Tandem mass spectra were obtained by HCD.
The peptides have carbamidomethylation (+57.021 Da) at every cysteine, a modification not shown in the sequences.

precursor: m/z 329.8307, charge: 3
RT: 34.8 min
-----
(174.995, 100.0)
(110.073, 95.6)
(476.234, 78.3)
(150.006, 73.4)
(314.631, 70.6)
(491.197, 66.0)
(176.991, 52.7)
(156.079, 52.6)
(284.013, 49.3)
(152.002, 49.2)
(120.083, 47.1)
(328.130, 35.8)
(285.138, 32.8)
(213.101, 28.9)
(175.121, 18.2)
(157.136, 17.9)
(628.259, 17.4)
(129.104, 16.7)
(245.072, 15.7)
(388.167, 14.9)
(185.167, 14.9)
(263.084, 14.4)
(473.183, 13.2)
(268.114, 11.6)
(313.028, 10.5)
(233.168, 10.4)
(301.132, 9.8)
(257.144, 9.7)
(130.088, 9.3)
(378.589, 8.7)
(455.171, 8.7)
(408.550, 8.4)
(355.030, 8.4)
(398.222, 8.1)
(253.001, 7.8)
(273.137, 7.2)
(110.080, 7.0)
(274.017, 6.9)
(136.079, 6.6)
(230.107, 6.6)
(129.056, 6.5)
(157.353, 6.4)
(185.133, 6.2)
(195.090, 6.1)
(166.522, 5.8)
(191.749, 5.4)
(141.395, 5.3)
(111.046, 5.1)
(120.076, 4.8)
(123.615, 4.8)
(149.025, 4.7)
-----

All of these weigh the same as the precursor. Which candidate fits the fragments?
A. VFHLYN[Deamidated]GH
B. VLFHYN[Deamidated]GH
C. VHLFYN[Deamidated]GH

Best fit: B
Matching b and y ions: 4 for A, 7 for B and 4 for C.

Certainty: 99%
Annotation:
156.079  y1
213.101  y2
328.130  y3
491.197  y4
628.259  y5
314.631  y5++
388.167  y6++
195.090  y2-H2O
473.183  y4-H2O
185.167  a2
398.222  LFH internal
110.073  immonium H
120.083  immonium F
136.079  immonium Y